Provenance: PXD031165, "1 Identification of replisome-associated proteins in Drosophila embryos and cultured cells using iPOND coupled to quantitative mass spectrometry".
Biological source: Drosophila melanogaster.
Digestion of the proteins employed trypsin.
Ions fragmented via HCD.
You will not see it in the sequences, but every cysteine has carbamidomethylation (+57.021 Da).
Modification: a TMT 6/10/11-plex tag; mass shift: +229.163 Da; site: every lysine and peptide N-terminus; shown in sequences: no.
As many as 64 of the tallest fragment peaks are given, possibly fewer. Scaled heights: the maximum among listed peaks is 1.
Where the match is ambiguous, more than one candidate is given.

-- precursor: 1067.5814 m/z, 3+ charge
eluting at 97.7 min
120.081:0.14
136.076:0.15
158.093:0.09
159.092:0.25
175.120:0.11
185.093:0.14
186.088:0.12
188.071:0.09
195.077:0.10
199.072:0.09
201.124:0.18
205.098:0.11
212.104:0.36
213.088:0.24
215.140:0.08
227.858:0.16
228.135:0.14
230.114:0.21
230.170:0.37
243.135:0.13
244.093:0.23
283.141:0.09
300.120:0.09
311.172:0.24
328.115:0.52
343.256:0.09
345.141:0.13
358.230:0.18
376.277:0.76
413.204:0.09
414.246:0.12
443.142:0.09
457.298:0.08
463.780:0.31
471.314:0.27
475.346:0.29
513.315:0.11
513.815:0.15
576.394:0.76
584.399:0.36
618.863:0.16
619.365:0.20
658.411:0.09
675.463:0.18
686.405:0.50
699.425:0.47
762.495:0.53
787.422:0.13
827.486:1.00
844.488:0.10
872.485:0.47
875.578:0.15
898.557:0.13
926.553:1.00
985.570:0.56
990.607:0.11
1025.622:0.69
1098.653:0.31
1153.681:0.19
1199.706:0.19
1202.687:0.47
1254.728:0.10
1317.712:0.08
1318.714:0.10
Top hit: QLIDQVVQTALSETQDPDDISVTVK (very strong, 99%)
Chemical formula: C133[13C]8H236N32[15N]2O49
Error: -0.2 ppm
Share of listed intensity explained: 65%
Cleavages seen: 18 of 24
Peak identities:
926.55,b6
827.49,b5
576.39,y3
376.28,y1
1025.62,b7
762.50,y5
328.12,internal DPD
1202.69,y9
699.43,b4
230.17,tag ion
212.10,internal QT-18
584.40,b3
475.35,y2
471.31,b2
213.09,internal DP
244.09,internal DQ
230.11,internal QT
1153.68,b8
358.23,b1
201.12,internal LS
675.46,y4
875.58,y6
185.09,internal DP-28
228.14,internal QV
898.56,a6
345.14,internal TQD
990.61,y7
1318.71,y10 iso1
1254.73,b9
443.14,internal DPDD
1317.71,y10